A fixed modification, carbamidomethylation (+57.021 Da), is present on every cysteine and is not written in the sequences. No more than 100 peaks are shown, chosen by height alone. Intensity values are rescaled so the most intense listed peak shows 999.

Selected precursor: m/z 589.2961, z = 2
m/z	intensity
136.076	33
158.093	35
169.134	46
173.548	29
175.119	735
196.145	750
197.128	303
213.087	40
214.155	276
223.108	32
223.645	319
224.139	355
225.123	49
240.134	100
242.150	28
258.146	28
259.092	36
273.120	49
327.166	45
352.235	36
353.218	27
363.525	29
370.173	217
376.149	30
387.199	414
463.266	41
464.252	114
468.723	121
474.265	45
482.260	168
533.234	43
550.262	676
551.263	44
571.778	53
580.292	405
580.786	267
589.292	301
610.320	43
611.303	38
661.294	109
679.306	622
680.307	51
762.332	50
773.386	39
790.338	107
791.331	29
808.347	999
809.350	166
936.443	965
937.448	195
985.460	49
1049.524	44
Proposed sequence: QLKEEYPDR
P(correct): 99%
Modified residues: none | Molecular formula: C51H80N14O18 | Precursor error: +0.1 ppm | Explained intensity: 81% | Bond coverage: 7 of 8 | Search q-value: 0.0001 | Organism: Cajanus cajan | Order not shown by the fragments: P7-D8
Interpreted peaks: 175.119 y1 +R, 387.199 y3 +PD, 550.262 y4 +Y, 679.306 y5 +E, 808.347 y6 +E, 936.443 y7 +K, 468.723 y7(2+), 1049.524 y8 +L, 242.150 b2 +QL, 158.093 y1-NH3, 273.120 y2-NH3, 370.173 y3-NH3, 533.234 y4-NH3, 661.294 y5-H2O, 790.338 y6-H2O, 224.139 b2-H2O, 225.123 b2-NH3, 352.235 b3-H2O, 353.218 b3-NH3, 482.260 b4-NH3, 610.320 b5-H2O, 611.303 b5-NH3, 773.386 b6-H2O, 985.460 b8-H2O, 214.155 a2, 580.292 p-H2O(2+), 580.786 p-NH3(2+), 589.292 p(2+), 213.087 int PD, 240.134 int KE-H2O, 258.146 int KE, 259.092 int EE, 376.149 int YPD, 136.076 Imm-Y, 551.263 y4 13C, 680.307 y5 13C, 809.350 y6 13C, 937.448 y7 13C

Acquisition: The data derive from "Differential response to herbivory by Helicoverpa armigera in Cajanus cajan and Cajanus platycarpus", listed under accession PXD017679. Sample organism: Cajanus cajan. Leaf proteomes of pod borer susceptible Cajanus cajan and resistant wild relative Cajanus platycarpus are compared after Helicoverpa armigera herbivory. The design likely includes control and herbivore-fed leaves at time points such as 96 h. Conditions of this sample: material: leaf. Enzyme used for proteolysis: trypsin. MS instrument: Q Exactive HF.